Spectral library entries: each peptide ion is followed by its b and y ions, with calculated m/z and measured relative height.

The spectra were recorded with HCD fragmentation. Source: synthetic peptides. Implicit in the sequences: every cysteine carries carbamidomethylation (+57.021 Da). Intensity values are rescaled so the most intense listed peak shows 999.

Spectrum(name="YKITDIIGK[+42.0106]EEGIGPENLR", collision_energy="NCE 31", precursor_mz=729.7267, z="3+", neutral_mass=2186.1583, mzs=np.array([175.119,288.203,292.166,314.674,343.185,402.246,405.250,506.297,531.289,621.324,628.341,685.363,734.408,798.447,847.492,855.468,904.514,984.511,1074.619,1113.553,1203.662,1340.680,1389.726]), intensities=np.array([50,30,70,110,80,80,50,20,60,80,290,999,130,120,130,370,40,210,70,150,30,50,80]), ion=["y1","y2","b2","y5++","y6++","y3","b3","b4","y4","b5","y5","y6","b6","y7","b7","y8","b8","y9","b9","y10","b10","y12","b12"])

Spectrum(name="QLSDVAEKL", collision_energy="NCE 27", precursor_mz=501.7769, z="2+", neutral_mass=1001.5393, mzs=np.array([132.102,242.150,260.197,280.176,329.182,381.206,389.239,436.230,437.748,444.209,460.277,543.277,559.345,614.314,674.372,761.404,871.452,874.488]), intensities=np.array([120,230,559,20,90,40,220,200,10,10,829,30,430,20,270,999,30,110]), ion=["y1","b2","y2","y5++","b3","y7++","y3","b8++","y8++","b4","y4","b5","y5","b6","y6","y7","b8","y8"])

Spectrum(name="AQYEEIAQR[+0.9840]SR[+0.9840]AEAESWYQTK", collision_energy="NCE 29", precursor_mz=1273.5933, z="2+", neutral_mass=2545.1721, mzs=np.array([200.103,248.160,363.166,376.219,492.209,539.282,621.251,725.362,734.336,805.373,812.394,933.431,941.436,1012.473,1090.516,1141.516,1212.553,1369.638,1456.670,1613.755]), intensities=np.array([649,300,250,390,390,999,879,470,789,589,779,320,400,799,120,689,819,140,370,130]), ion=["b2","y2","b3","y3","b4","y4","b5","y5","b6","b7","y6","b8","y7","y8","b9","y9","y10","y11","y12","y13"])

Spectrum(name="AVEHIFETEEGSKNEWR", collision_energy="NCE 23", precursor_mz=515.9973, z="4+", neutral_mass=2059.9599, mzs=np.array([171.113,349.187,361.198,412.527,413.708,437.214,438.720,464.232,503.241,550.298,567.762,587.945,604.284,618.286,630.959,663.982,682.807,697.367,756.342,812.884,826.409]), intensities=np.array([190,20,30,90,70,30,150,30,300,80,250,70,20,320,999,280,180,30,160,100,110]), ion=["b2","b6++","y2","y10+++","b7++","b4","y7++","b8++","y8++","b5","y9++","y14+++","y4","y10++","y15+++","y16+++","y11++","b6","y12++","y13++","b7"])

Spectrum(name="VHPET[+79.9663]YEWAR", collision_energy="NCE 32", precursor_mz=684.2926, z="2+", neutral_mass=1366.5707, mzs=np.array([175.119,237.135,246.156,432.235,561.278,566.229,724.341,1131.451]), intensities=np.array([50,999,40,80,50,180,170,480]), ion=["y1","b2","y2","y3","y4","y8++","y5","y8"])

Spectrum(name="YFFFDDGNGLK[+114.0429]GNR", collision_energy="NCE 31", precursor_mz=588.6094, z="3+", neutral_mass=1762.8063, mzs=np.array([175.119,289.162,294.664,311.139,346.183,351.206,379.717,458.207,465.249,522.763,588.321,653.810,701.405,709.822,727.345,758.427,800.879,872.470,929.491,1044.518,1159.545,1306.613]), intensities=np.array([140,90,60,689,879,30,70,70,100,120,999,450,190,60,480,460,80,130,310,260,370,60]), ion=["y1","y2","y4++","b2","y3","y5++","y6++","b3","y8++","y9++","y4","y11++","y5","b11++","y12++","y6","y13++","y7","y8","y9","y10","y11"])

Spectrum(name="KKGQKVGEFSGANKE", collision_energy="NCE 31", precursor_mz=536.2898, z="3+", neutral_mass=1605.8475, mzs=np.array([129.102,148.060,257.197,276.155,335.224,363.735,390.198,428.256,441.204,442.277,501.790,518.257,545.306,570.372,573.817,583.296,605.289,609.336,666.357,675.836,730.404,739.884,752.357,938.421,1037.490]), intensities=np.array([999,280,80,160,120,40,40,160,40,40,200,200,120,80,80,80,240,320,480,519,120,599,160,240,80]), ion=["b2++","y1","b2","y2","b6++","b7++","y3","b8++","y8++","b4","b9++","y5","b10++","b5","b11++","y11++","y6","b12++","b13++","y13++","b14++","y14++","y7","y9","y10"])